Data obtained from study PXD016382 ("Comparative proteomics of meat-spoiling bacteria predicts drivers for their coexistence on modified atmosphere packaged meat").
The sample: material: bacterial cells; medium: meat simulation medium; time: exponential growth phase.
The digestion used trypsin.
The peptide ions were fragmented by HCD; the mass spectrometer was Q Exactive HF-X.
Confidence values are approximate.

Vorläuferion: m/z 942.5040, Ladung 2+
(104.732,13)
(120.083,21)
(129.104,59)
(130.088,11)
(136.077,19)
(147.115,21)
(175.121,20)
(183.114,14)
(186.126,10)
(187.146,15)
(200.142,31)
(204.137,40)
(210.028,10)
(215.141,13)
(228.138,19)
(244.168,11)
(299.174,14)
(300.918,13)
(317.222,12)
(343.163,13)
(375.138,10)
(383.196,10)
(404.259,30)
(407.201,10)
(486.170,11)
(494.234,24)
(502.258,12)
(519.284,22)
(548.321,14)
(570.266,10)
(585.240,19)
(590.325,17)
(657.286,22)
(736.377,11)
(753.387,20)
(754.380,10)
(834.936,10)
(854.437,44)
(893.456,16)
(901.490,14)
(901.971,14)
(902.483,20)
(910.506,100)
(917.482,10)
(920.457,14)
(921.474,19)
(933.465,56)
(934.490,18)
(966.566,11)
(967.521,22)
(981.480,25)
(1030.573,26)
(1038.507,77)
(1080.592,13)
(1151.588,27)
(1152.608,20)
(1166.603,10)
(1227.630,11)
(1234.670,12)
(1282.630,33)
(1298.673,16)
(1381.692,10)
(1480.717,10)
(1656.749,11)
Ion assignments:
m/z 910.506: p-CH4SO++
m/z 129.104: y1-H2O
m/z 854.437: y8
m/z 204.137: y2
m/z 404.259: y4
m/z 1030.573: b9
m/z 519.284: y5
m/z 967.521: y9
m/z 147.115: y1
m/z 753.387: y7
m/z 136.077: Imm-Y
m/z 590.325: y6
m/z 1298.673: y12
m/z 502.258: y5-NH3
m/z 317.222: y3
m/z 130.088: y1-NH3
m/z 917.482: b8
m/z 186.126: y2-H2O
Peptide call: KLTNEAM(+15.99)LITYADSLGK
Confidence: 99%
Mods: oxidation on M7 | Chemical formula: C82H138N20O28S | Matched intensity: 38% | Cleavages seen: 10 of 16 | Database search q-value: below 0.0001 | Neutral mass: 1882.993 Da | Residues the ladder does not order: K1-E5, A6-L8